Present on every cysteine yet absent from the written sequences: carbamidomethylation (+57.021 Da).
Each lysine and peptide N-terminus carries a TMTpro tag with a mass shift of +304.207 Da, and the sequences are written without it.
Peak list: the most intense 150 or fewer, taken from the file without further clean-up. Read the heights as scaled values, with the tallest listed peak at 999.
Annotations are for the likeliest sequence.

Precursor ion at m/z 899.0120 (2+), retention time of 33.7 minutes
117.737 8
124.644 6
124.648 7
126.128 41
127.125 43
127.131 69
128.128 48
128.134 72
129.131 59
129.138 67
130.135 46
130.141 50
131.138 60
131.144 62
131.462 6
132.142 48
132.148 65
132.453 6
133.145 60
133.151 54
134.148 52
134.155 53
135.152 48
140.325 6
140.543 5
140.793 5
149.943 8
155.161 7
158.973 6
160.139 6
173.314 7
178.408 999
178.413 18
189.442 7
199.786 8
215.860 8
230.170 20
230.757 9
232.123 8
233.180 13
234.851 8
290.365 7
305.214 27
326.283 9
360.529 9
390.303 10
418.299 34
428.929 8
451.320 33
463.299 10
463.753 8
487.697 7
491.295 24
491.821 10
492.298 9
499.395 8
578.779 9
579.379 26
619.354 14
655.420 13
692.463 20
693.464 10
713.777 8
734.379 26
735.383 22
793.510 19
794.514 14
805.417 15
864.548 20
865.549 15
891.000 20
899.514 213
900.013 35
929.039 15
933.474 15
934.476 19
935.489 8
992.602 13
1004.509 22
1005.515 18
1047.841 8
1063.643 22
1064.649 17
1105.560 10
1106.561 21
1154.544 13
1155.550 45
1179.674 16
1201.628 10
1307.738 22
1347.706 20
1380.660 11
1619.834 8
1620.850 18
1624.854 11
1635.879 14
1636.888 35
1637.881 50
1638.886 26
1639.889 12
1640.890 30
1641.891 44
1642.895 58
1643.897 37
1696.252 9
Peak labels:
  451.32 y1 +K
  579.38 y2 +Q
  692.46 y3 +L
  793.51 y4 +T
  864.55 y5 +A
  992.60 y6 +Q
  1063.64 y7 +A
  491.30 b1 +W
  619.35 b2 +Q
  734.38 b3 +D
  805.42 b4 +A
  933.47 b5 +Q
  1004.51 b6 +A
  1105.56 b7 +T
  1201.63 b8-NH3
  463.30 a1
  305.21 whole tag
  126.13 reporter
  127.13 reporter
  127.13 reporter
  128.13 reporter
  128.13 reporter
  129.13 reporter
  129.14 reporter
  130.14 reporter
  130.14 reporter
  131.14 reporter
  131.14 reporter
  132.14 reporter
  132.15 reporter
  133.15 reporter
  133.15 reporter
  134.15 reporter
  134.16 reporter
  135.15 reporter
  492.30 b1 iso1
  693.46 y3 iso1
  735.38 b3 iso1
  794.51 y4 iso1
  865.55 y5 iso1
  1005.52 b6 iso1
  1064.65 y7 iso1
Matches:
1. WQDAQATLQK [90%]
PTMs: only the fixed ones | Molecular formula: C68[13C]14H131N17[15N]4O23 | Calculated mass: 1796.0078 Da | Mass error: +0.9 ppm | Backbone bonds with an ion: 9 of 9 | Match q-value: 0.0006 | Observed mass: 1796.009 Da | Order not shown by the fragments: none

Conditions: The sample originates from Homo sapiens. Conditions of this sample: strain: HCT116; material: cell lysate; extract: soluble fraction after 48-58 °C heat gradient; multiplexed treatments: water control, O-acetyl-ADP-ribose, ADP-ribose, nicotinamide, NAD, AMP (1 mM each). The digesting enzyme was trypsin. MS/MS on Orbitrap Fusion Lumos, fragmentation by HCD.